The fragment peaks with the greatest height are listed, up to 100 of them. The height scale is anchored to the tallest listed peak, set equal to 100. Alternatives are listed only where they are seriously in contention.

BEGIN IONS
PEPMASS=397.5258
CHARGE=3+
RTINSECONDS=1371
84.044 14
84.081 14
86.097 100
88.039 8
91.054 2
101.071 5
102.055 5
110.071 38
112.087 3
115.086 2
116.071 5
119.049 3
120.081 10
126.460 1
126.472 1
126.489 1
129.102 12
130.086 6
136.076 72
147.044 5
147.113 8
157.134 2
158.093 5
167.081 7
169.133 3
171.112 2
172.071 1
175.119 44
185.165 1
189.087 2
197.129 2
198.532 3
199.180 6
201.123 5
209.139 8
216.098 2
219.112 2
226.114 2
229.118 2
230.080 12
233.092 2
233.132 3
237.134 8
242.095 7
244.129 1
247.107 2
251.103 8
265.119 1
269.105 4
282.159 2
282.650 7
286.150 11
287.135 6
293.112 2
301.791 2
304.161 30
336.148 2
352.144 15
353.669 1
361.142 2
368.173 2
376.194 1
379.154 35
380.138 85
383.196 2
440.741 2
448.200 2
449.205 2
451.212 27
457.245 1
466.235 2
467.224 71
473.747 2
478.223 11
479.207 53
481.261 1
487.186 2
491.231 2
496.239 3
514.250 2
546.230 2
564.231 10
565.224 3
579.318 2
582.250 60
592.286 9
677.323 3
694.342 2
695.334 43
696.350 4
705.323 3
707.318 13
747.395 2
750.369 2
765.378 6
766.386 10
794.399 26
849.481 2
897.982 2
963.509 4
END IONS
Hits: {"QMHVLDYER": 0.99}
Mods: none | Molecular formula: C51H79N15O16S | Calculated mass: 1189.5550 Da | Precursor error: +0.5 ppm | Intensity explained: 76% | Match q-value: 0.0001 | Order not fixed by the main ion series: Q1-M2
Ion assignments: 84.044 immonium E-H2O; 86.097 immonium L/I; 88.039 immonium D; 101.071 a1; 102.055 immonium E; 110.071 immonium H; 112.087 immonium R-NH3; 136.076 immonium Y; 158.093 y1-NH3; 175.119 y1; 201.123 internal LD-CO; 209.139 internal HV-CO; 229.118 internal LD; 237.134 internal HV; 242.095 b2-H2O; 265.119 internal YE-CO; 269.105 internal MH; 286.150 y2-H2O; 287.135 y2-NH3; 293.112 internal YE; 304.161 y2; 353.669 b6-H2O++; 368.173 internal MHV; 379.154 b3-H2O; 380.138 b3-NH3; 466.235 y7++; 467.224 y3; 478.223 b4-H2O; 479.207 b4-NH3; 481.261 internal MHVL; 565.224 y4-NH3; 582.250 y4; 592.286 b5-NH3; 677.323 y5-H2O; 695.334 y5; 707.318 b6-NH3; 794.399 y6

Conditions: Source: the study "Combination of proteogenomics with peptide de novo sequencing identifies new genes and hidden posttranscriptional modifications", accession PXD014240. The sample was taken from Sordaria macrospora. Sample conditions: strain: R19027 (wild type); genotype: wild type; genome: PRJNA391581; material: mycelium; time: 7 days; medium: BMM liquid medium; method: trypsin digestion, pH 8. The protease used was trypsin.